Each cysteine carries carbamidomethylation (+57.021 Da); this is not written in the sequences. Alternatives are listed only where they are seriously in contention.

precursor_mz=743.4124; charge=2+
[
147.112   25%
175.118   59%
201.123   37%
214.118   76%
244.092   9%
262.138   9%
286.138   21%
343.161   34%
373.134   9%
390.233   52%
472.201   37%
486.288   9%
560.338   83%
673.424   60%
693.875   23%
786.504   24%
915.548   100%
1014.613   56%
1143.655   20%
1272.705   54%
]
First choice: VNEEVEIIGIKDK - 0.99
Modified residues: none; Formula: C65H112N16O23; Calculated monoisotopic mass: 1484.8086 Da; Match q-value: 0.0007; Precursor neutral mass: 1484.810 Da; Stretches of unproven order: G9-I10
Fragment ions: 915.548 is y8 | 560.338 is y5 | 214.118 is b2 | 673.424 is y6 | 1014.613 is y9 | 1272.705 is y11 | 390.233 is y3 | 472.201 is b4 | 343.161 is b3 | 147.112 is y1 | 786.504 is y7 | 693.875 is y12^2+ | 1143.655 is y10 | 373.134 is NEE internal | 262.138 is y2 | 244.092 is NE internal | 486.288 is y4-17

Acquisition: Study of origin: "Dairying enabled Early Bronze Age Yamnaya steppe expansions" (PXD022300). Ancient dental calculus from individuals of the western Eurasian steppe, from the Eneolithic to the Late Bronze Age, was analysed by shotgun palaeoproteomics. The aim was to detect dietary milk proteins and their animal source, and to test whether dairying began at the start of the Early Bronze Age. Each run is one individual's calculus extract. Experimental condition: organism: Homo sapiens; material: dental calculus (ancient). The digestion used trypsin. MS instrument: Q Exactive HF.